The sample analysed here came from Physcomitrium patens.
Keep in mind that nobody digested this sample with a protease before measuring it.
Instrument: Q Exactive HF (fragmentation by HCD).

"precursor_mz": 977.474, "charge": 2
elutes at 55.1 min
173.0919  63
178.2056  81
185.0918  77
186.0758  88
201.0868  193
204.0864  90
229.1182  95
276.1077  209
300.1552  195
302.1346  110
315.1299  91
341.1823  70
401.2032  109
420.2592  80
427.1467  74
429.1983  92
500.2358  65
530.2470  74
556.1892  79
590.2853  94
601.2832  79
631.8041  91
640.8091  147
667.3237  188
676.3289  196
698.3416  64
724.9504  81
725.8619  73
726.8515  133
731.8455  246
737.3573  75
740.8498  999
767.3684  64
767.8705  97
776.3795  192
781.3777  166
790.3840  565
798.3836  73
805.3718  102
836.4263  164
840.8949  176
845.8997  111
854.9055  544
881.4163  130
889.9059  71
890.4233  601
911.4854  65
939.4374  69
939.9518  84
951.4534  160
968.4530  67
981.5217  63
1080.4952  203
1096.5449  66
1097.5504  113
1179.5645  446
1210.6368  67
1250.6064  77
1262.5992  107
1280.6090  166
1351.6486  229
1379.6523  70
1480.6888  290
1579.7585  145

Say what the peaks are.
b(2) at 185.0918; b(7) at 737.3573; b(8) at 836.4263; b(9) at 951.4534; b(10) at 1080.4952; b(11) at 1179.5645; b(11)^2 at 590.2853; b(12) at 1280.6090; b(12)^2 at 640.8091; b(13) at 1351.6486; b(13)^2 at 676.3289; b(14) at 1480.6888; b(14)^2 at 740.8498; b(15) at 1579.7585; b(15)^2 at 790.3840; b(16)^2 at 854.9055; b(17)^2 at 890.4233; b(18)^2 at 939.9518; b(12)-H2O at 1262.5992; b(12)-H2O^2 at 631.8041; b(13)-H2O^2 at 667.3237; b(14)-H2O^2 at 731.8455; b(15)-H2O^2 at 781.3777; b(16)-H2O^2 at 845.8997; b(17)-H2O^2 at 881.4163; internal-TA at 173.0919; internal-AE at 201.0868; internal-EV at 229.1182; internal-AEV at 300.1552; internal-TAE at 302.1346; internal-EVTA at 401.2032; internal-AEVE at 429.1983

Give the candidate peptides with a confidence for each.
(ac)-AAEKSHAVDEVTAEVEAVG, 0.99

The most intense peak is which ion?
m/z 740.8498 = b(14)^2; the first 14 residues (AAEKSHAVDEVTAE), charge 2+.

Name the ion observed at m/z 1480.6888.
m/z 1480.6888 corresponds to b(14), i.e. the first 14 residues (AAEKSHAVDEVTAE), charge 1+.